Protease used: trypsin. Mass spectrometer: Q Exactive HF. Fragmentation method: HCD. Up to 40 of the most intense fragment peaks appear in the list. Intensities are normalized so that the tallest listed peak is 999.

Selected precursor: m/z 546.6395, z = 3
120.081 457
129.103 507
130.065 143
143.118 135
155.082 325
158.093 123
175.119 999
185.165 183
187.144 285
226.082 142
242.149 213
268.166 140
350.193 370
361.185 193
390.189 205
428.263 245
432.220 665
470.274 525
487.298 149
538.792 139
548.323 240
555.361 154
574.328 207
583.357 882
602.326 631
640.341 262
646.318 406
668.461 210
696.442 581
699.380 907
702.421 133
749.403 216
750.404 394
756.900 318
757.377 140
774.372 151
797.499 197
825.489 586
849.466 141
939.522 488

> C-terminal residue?
R, arginine.

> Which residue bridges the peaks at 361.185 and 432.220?
Gap 71.035: alanine (A), residue mass 71.037.

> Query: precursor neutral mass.
Using (m/z − 1.00728) × 3, the mass is 1636.897 Da.

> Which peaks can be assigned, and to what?
PG internal	155.082
y1-NH3	158.093
y1	175.119
GIA internal	242.149
PGI internal	268.166
y7++	350.193
y3	361.185
y4	432.220
b4	470.274
b10-NH3++	538.792
a5	555.361
b5	583.357
y6	602.326
y12-H2O++	640.341
b6	696.442
y7	699.380
b7	825.489
b8	939.522

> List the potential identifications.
{"RIAELLENPGIAADR": "99%"}